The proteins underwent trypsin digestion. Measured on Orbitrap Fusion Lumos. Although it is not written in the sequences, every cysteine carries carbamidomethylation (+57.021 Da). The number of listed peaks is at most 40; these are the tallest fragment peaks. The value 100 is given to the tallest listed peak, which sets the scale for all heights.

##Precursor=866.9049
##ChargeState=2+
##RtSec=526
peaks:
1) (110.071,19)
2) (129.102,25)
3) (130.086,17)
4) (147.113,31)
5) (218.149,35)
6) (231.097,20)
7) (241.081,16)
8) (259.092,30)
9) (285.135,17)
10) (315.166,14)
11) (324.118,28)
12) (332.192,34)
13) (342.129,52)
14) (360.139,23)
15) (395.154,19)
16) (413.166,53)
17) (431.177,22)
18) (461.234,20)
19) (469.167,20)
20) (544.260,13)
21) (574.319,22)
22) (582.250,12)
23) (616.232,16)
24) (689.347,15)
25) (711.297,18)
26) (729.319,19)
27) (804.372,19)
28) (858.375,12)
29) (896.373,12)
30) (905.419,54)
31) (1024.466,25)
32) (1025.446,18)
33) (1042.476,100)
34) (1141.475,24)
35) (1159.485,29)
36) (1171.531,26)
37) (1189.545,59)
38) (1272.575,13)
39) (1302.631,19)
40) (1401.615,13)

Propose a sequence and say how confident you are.
- EETALFHTDDIENAK 99%

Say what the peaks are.
147.113 [y1 +K]; 218.149 [y2 +A]; 332.192 [y3 +N]; 461.234 [y4 +E]; 574.319 [y5 +I]; 689.347 [y6 +D]; 804.372 [y7 +D]; 905.419 [y8 +T]; 1042.476 [y9 +H]; 1189.545 [y10 +F]; 1302.631 [y11 +L]; 259.092 [b2 +EE]; 360.139 [b3 +T]; 431.177 [b4 +A]; 544.260 [b5 +L]; 1159.485 [b10]; 1272.575 [b11 +I]; 1401.615 [b12 +E]; 129.102 [y1-H2O]; 130.086 [y1-NH3]; 315.166 [y3-NH3]; 1024.466 [y9-H2O]; 1025.446 [y9-NH3]; 1171.531 [y10-H2O]; 241.081 [b2-H2O]; 342.129 [b3-H2O]; 413.166 [b4-H2O]; 1141.475 [b10-H2O]; 231.097 [a2]; 285.135 [FH internal]; 469.167 [HTDD internal]; 110.071 [Imm-H]

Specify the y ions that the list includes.
y1, y2, y3, y4, y5, y6, y7, y8, y9, y10 and y11.